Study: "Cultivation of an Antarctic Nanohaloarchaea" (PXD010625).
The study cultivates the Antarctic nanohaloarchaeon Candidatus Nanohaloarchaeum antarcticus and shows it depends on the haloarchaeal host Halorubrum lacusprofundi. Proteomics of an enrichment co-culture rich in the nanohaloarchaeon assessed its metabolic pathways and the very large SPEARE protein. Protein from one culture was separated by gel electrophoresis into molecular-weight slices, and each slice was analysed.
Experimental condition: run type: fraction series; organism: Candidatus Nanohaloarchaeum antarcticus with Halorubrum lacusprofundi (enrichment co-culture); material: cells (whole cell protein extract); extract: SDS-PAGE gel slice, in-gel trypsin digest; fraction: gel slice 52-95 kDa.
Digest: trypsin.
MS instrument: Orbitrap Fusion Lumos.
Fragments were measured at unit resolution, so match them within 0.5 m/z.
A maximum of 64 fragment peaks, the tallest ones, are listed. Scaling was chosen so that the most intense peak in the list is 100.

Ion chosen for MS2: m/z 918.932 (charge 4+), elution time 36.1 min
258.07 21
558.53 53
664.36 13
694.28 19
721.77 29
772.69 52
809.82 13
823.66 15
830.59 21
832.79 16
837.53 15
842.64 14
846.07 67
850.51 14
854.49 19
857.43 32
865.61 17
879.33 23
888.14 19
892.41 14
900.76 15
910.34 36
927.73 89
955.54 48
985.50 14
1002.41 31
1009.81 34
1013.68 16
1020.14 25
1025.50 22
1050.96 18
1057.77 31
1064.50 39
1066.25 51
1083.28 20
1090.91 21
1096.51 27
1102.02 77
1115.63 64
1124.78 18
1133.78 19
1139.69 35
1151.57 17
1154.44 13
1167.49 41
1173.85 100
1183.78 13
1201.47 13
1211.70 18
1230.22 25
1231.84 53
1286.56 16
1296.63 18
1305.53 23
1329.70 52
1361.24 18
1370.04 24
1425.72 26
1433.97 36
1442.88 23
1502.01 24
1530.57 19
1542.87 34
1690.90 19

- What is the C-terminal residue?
  Residue: lysine (K).

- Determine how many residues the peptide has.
  Length: 31 residues.

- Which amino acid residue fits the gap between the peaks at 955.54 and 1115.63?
  A difference of 160.09 is observed; it matches cysteine (C) with carbamidomethylation, residue mass 160.03.

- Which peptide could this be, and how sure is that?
  GVTIDIAHQEFDTDNYYFTIVDC[+57.0215]PGHRDFVK [0.99]

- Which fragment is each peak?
  b3 = 258.07 | y9^2 = 558.53 | y5 = 664.36 | y14^2 = 846.07 | b16^2 = 910.34 | y15^2 = 927.73 | y8 = 955.54 | b10 = 1064.50 | y17^2 = 1066.25 | y9 = 1115.63 | y28^3 = 1139.69 | y19^2 = 1173.85 | b11 = 1211.70 | y20^2 = 1231.84 | y21^2 = 1305.53 | y11 = 1329.70 | y22^2 = 1370.04 | y12-NH3 = 1425.72 | y23^2 = 1433.97 | y12 = 1442.88 | b14 = 1542.87 | y14 = 1690.90